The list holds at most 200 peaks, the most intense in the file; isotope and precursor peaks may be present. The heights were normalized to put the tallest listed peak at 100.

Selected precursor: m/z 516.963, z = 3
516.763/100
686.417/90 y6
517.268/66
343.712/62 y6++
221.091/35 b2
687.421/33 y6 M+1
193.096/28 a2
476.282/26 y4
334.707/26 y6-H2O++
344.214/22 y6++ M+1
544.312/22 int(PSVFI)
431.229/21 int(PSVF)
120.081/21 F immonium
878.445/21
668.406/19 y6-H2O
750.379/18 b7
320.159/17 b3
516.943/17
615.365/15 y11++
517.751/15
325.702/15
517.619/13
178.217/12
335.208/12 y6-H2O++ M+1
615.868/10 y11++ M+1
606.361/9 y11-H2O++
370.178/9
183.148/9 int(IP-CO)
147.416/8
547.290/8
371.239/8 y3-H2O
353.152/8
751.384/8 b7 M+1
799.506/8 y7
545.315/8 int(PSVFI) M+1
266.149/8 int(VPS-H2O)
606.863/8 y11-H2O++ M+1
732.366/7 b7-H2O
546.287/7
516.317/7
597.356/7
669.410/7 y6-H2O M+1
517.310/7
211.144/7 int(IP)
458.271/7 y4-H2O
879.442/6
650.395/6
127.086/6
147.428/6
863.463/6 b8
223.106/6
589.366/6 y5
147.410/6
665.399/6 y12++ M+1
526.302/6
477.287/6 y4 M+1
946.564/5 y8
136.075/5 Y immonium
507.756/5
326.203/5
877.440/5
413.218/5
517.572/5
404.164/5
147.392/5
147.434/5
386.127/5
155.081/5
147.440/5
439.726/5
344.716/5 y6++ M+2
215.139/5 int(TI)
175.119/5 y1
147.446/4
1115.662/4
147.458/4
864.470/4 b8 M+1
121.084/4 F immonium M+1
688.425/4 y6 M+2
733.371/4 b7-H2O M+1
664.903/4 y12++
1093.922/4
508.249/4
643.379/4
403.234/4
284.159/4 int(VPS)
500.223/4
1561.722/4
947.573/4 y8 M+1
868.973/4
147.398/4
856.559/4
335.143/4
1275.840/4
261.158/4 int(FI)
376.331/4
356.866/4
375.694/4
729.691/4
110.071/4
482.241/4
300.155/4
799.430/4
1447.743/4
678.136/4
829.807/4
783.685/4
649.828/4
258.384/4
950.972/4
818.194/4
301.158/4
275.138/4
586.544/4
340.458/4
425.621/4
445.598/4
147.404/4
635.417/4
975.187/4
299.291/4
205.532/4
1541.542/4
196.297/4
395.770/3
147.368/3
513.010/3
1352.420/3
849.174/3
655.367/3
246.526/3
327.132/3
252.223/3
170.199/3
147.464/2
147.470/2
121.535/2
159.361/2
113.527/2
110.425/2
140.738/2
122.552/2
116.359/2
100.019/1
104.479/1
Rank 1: GYVPSVFIPISTIR
Reliability: very high, 99%
Calculated mass: 1547.8712 Da
Measured neutral mass: 1547.867 Da
Residues the ladder does not order: G1-Y2, P4-V6, S11-I13

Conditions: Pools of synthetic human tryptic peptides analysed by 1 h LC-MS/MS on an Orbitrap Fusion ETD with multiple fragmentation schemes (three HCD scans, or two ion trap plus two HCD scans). Sample details: run type: standard. These are HCD spectra. Sample: chemically synthesised peptides.